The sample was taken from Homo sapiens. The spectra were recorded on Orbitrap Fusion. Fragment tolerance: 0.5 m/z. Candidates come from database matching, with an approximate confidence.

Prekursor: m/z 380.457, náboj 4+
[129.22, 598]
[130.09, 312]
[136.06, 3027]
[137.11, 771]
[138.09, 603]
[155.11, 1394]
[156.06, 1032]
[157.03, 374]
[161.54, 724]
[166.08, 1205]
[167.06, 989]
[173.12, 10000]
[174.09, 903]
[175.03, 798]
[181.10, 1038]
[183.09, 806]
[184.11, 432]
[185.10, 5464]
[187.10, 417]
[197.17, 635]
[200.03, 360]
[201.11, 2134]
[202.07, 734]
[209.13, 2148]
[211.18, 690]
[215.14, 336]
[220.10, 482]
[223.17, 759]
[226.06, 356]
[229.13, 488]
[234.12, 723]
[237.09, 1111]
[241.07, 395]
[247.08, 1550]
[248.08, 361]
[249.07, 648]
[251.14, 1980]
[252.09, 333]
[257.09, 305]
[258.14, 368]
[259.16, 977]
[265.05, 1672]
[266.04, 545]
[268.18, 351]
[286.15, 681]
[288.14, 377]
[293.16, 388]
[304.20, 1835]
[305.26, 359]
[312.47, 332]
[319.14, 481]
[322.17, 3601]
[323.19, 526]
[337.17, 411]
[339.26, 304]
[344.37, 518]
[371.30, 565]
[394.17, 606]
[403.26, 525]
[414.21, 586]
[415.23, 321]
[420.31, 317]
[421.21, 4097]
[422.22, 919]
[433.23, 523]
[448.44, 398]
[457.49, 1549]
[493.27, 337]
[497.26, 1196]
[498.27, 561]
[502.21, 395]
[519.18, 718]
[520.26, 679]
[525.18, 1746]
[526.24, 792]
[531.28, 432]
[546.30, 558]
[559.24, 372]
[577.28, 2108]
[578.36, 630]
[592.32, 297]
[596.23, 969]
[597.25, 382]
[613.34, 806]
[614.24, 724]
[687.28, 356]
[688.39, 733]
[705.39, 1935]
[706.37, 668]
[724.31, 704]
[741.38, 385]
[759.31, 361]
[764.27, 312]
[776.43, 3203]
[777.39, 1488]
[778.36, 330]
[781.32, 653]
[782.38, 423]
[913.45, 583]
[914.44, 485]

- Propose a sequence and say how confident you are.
  TVEYLHAQGVVHR[+10.0083]
Probability: 99%

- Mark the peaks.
  - 136.06: imm. Y
- 173.12: a2
- 183.09: b2-H2O
- 185.10: y1
- 201.11: b2
- 247.08: b4^2+
- 304.20: y2-H2O
- 322.17: y2
- 403.26: y3-H2O
- 421.21: y3
- 422.22: y3 M+1
- 457.49: y8^2+
- 493.27: b4
- 577.28: y5
- 578.36: y5 M+1
- 705.39: y6
- 706.37: y6 M+1
- 776.43: y7
- 777.39: y7 M+1
- 913.45: y8

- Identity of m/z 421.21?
  At m/z 421.21 the ion is y3, which denotes the last 3 residues (VHR), charge 1+.

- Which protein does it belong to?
  Ribosomal protein S6 kinase alpha-3 (RPS6KA3, P51812), residues 526 to 538.

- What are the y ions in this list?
  y1, y2, y3, y5, y6, y7 and y8.

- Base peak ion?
  The ion at m/z 173.12 is a2, corresponding to the first 2 residues (TV), charge 1+, minus CO.